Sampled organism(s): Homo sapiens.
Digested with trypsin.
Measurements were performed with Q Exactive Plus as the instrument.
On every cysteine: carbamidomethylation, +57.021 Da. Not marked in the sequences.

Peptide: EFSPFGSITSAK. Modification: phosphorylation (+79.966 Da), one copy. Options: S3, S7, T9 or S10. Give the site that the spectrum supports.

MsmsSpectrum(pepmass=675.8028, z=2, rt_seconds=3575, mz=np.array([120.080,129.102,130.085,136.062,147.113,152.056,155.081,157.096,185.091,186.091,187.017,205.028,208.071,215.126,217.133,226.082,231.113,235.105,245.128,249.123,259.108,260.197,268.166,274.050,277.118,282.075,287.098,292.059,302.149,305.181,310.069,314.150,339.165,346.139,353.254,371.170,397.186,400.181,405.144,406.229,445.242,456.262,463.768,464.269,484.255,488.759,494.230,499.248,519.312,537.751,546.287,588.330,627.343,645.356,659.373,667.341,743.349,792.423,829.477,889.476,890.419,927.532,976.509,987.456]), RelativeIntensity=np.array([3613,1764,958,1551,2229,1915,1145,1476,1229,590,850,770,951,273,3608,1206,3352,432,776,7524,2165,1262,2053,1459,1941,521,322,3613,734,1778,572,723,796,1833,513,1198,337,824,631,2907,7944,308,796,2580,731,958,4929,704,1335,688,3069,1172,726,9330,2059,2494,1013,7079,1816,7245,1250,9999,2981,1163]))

It sits on S7: EFSPFGS(+79.97)ITSAK. Judged by y4 at 406.229 and y5 at 519.312, the fit is to S7 and not to T9. A modification at S7 accounts for y3 at 305.181, y4 at 406.229 and y5 at 519.312, whereas one at S10 does not. ion(s): y9 2+ at 494.230 and y9 at 987.456 | fits: S7 | does not fit: S3.

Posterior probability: 99%
Fragment annotation: 645.356 -> y7-H3PO4; 445.242 -> y9-H3PO4 2+; 249.123 -> a2; 889.476 -> y9-H3PO4; 792.423 -> y8-H3PO4; 494.230 -> y9 2+; 120.080 -> imm(F); 217.133 -> int. PF-CO; 976.509 -> y10-H3PO4; 406.229 -> y4; 147.113 -> y1; 259.108 -> b2-H2O; 277.118 -> b2; 346.139 -> b3-H2O; 305.181 -> y3; 129.102 -> y1-H2O; 157.096 -> int. SP-CO; 519.312 -> y5; 185.091 -> int. SP; 588.330 -> y6-H3PO4; 987.456 -> y9; 130.085 -> y1-NH3; 488.759 -> y10-H3PO4 2+; 245.128 -> int. PF; 302.149 -> int. PFG; 537.751 -> y10 2+